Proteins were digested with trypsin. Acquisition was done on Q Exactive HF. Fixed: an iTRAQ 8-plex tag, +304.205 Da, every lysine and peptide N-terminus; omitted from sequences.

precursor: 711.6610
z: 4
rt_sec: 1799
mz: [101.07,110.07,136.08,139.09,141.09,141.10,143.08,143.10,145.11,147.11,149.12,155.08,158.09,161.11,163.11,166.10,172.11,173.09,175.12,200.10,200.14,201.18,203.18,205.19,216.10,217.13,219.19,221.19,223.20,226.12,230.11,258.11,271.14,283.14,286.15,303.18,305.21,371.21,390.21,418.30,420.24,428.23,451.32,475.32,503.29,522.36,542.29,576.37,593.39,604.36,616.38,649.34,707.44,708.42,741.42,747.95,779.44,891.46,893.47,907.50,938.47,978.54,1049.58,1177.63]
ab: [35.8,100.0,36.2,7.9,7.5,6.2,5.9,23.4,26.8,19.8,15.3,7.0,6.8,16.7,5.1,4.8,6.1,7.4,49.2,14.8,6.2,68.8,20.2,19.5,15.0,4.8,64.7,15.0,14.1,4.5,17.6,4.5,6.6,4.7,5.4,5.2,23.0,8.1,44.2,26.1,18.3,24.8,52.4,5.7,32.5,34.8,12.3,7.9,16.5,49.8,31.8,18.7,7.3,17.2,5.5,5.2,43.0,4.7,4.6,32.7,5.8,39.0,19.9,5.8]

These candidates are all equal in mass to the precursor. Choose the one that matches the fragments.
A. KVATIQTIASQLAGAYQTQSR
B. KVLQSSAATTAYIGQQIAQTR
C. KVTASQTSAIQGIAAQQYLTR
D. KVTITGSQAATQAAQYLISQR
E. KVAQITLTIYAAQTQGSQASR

D, sequence KVTITGSQAATQAAQYLISQR. Ion types: b and y; matched: 2 for A, 3 for B, 1 for C, 11 for D and 1 for E.

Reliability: near certain, 99%
Explained peaks: imm Q 101.07, imm Y 136.08, y1-NH3 158.09, y1 175.12, int(QAA) 271.14, y2-NH3 286.15, y2 303.18, cleaved tag 305.21, y3 390.21, y4 503.29, y5 616.38, b9(2+) 747.95, y6 779.44, y7 907.50, y8 978.54, y9 1049.58, y10 1177.63